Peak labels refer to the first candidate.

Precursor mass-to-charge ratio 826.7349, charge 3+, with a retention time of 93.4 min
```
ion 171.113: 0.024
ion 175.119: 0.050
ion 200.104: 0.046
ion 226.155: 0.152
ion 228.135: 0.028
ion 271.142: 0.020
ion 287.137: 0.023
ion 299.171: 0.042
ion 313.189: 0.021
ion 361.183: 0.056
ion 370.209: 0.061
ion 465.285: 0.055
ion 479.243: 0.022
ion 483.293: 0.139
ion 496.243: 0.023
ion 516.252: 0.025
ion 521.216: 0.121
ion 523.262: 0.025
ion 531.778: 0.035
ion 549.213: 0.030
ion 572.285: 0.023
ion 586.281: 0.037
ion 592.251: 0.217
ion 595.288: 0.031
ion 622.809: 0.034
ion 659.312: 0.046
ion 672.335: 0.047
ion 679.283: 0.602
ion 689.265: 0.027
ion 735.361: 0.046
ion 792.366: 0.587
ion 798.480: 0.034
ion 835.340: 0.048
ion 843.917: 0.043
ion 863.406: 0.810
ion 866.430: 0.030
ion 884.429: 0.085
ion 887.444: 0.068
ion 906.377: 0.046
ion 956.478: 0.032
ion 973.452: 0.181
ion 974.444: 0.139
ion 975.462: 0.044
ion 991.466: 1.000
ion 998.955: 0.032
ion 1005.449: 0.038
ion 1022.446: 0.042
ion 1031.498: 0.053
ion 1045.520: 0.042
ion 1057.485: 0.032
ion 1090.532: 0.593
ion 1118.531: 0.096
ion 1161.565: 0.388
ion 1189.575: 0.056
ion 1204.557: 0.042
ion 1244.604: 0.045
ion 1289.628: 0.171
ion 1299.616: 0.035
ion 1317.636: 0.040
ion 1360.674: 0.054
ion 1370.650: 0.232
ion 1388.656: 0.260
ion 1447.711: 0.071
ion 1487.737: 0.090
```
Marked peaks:
- 171.11: internal-AV
- 175.12: y1
- 200.10: internal-AQ
- 226.16: internal-PK
- 228.14: internal-VQ
- 271.14: internal-AQA
- 287.14: y2-NH3
- 299.17: internal-QAV
- 313.19: internal-SPK
- 361.18: y3
- 370.21: b4
- 465.29: b5-H2O
- 483.29: b5
- 516.25: b10²⁺
- 521.22: y4
- 549.21: internal-PSC[+57.0215]GF
- 572.29: y11-H2O²⁺
- 586.28: b12-H2O²⁺
- 592.25: y5
- 595.29: b12²⁺
- 659.31: b13²⁺
- 679.28: y6
- 735.36: b15-H2O²⁺
- 792.37: y7
- 843.92: b17²⁺
- 863.41: y8
- 866.43: b9-H2O
- 884.43: b9
- 973.45: y9-H2O
- 974.44: y9-NH3
- 991.47: y9
- 1031.50: b10
- 1090.53: y10
- 1118.53: b11
- 1161.57: y11
- 1189.58: b12
- 1289.63: y12
- 1299.62: b13-H2O
- 1317.64: b13
- 1360.67: y13
- 1370.65: b14-H2O
- 1388.66: b14
- 1447.71: y14
- 1487.74: b15
Proposed peptide: GSPKLPSC[+57.0215]GFSAQAVQALSAC[+57.0215]GER
Chance of being right: 0.99
Alternatives: none in contention
Chemical formula: C103H168N32O35S2
Mass error: +1.5 ppm
Matched intensity: 90%
Bonds covered: 16 of 23
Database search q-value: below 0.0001
Observed mass: 2477.183 Da
Order not shown by the fragments: G1-K4, P6-G9, G22-E23

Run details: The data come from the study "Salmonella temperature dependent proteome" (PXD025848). This one is from Salmonella enterica subsp. enterica serovar Typhimurium str. 14028S. Recorded for this sample: strain: 14028s (NCTC 12023); genotype: wild type; material: whole cell lysate; treatment: growth temperature 20 °C; medium: LB medium. Protein digestion was performed with trypsin. Run on Q Exactive.